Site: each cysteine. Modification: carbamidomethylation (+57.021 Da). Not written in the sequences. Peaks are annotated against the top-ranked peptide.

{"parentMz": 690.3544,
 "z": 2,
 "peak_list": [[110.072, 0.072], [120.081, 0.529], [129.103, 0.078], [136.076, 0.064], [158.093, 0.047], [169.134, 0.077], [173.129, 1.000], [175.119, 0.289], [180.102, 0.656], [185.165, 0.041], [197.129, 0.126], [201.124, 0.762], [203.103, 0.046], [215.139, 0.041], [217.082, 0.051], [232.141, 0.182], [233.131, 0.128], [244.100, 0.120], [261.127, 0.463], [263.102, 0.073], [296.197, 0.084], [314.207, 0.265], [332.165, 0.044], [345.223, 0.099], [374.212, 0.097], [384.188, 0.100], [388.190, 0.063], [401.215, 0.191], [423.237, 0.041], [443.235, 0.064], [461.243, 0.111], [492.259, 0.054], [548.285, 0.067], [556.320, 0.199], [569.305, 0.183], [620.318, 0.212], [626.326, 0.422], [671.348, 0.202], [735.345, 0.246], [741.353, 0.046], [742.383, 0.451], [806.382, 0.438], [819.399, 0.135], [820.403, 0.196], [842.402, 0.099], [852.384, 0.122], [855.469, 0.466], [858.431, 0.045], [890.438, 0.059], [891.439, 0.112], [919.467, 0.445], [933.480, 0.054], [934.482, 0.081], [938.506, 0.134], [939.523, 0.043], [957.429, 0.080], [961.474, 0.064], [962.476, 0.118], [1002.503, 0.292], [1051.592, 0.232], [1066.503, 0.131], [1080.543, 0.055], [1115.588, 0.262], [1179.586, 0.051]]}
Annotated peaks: 175.119: y1 +R; 232.141: y2 +G; 345.223: y3 +L; 492.259: y4 +M[Oxidation]; 620.318: y5 +Q; 735.345: y6 +D; 806.382: y7 +A; 919.467: y8 +L; 1066.503: y9 +M[Oxidation]; 1179.586: y10 +L; 201.124: b2 +TV; 314.207: b3 +L; 461.243: b4 +M[Oxidation]; 158.093: y1-NH3; 671.348: y6-CH4SO; 855.469: y8-CH4SO; 1002.503: y9-CH4SO; 1115.588: y10-CH4SO; 296.197: b3-H2O; 443.235: b4-H2O; 556.320: b5-H2O; 742.383: b7-H2O; 173.129: a2; 233.131: int(LM[Oxidation]-CO); 261.127: int(LM[Oxidation]); 332.165: int(M[Oxidation]LA); 374.212: int(LM[Oxidation]L)
Plausible peptides: {"TVLM[Oxidation]LADQM[Oxidation]LGR": "high"}
Modified residues: oxidation on M4 and oxidation on M9; Theoretical neutral mass: 1378.6949 Da; Precursor mass error: -0.4 ppm; Share of listed intensity explained: 60%; Backbone bonds with an ion: 10 of 11; Neutral mass: 1378.694 Da

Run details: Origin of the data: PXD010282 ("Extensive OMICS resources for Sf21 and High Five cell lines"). Species listed for the study: Spodoptera frugiperda and Trichoplusia ni. Recorded for this sample: strain: Sf21; material: cells; extract: tryptic peptides, high pH reversed-phase prefractionated; method: MaxQuant Andromeda peak list, HCD FTMS. Digestion protease: trypsin. These are deconvoluted peaks, so an ion of higher charge, the precursor included, can appear at its 1+ m/z.